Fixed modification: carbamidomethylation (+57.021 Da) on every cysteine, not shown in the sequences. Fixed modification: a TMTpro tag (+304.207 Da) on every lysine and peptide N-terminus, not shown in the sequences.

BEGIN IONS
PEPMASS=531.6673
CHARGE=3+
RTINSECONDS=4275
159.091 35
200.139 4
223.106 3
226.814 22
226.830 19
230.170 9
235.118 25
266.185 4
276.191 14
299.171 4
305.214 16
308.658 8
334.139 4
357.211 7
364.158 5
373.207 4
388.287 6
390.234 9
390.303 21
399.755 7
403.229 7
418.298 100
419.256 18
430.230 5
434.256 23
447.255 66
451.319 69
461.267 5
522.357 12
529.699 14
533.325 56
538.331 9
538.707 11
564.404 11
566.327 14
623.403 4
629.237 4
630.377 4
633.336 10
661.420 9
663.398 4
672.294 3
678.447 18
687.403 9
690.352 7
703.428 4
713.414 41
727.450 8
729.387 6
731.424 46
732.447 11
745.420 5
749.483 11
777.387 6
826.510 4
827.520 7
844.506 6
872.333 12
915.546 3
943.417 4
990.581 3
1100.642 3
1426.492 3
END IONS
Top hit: EVPTIANLK - confident, 99%
Modifications: only the fixed ones | Chemical formula: C60[13C]14H127N13[15N]4O20 | Monoisotopic mass: 1591.9794 Da | Error: +0.4 ppm | Bonds covered: 8 of 8 | Species: Bdellovibrio bacteriovorus | Order not shown by the fragments: none
Assigned peaks: 451.319 = y1, 533.325 = b2, 731.424 = b4, 713.414 = b4-H2O, 434.256 = b1, 678.447 = y3, 305.214 = cleaved tag, 564.404 = y2, 749.483 = y4, 661.420 = y3-NH3, 844.506 = b5, 703.428 = a4, 299.171 = IAN internal, 630.377 = b3, 915.546 = b6

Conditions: The biological source of the sample is Bdellovibrio bacteriovorus HD100. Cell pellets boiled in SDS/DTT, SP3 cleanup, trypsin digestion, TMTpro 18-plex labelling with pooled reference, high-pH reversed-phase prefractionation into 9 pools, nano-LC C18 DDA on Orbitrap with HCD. Experimental condition: strain: HD100 and K-12 MG1655; material: cell pellet; genotype: wild type; medium: Ca/HEPES buffer. Enzymatic digestion was performed using trypsin. The measurements were made on Orbitrap Fusion Lumos.